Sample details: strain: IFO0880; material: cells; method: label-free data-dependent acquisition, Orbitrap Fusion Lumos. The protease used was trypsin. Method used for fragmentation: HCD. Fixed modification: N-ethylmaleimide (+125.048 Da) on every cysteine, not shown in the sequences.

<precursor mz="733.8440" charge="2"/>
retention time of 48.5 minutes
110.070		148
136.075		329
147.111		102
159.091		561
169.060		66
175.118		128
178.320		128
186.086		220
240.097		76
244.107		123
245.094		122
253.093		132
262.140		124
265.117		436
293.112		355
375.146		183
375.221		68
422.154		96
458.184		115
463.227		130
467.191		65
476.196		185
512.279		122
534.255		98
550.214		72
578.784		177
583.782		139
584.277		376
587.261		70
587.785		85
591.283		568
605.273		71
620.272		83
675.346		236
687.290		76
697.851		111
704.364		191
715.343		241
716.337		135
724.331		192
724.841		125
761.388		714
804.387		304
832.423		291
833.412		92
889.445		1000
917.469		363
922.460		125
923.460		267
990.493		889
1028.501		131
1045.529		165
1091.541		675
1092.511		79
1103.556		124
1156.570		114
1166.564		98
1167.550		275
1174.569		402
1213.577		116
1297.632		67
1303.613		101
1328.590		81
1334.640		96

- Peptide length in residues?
  Number of residues: 11.

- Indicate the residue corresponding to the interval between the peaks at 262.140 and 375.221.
  For a gap of 113.081, the match is leucine or isoleucine (L/I), with residue mass 113.084.

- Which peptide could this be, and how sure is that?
  1) YEEQLEYHLDK (confidence 99%)

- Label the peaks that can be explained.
  265.12 a2, 1174.57 y9, 917.47 y7, 293.11 b2, 136.08 imm Y, 804.39 y6, 675.35 y5, 578.78 y9-H2O++, 1045.53 y8, 110.07 imm H, 1028.50 y8-NH3, 724.84 parent-H2O++, 262.14 y2, 512.28 y4, 1156.57 y9-H2O, 147.11 y1, 1303.61 y10, 534.26 QLEY internal, 422.15 b3, 587.79 y9++, 550.21 b4, 375.22 y3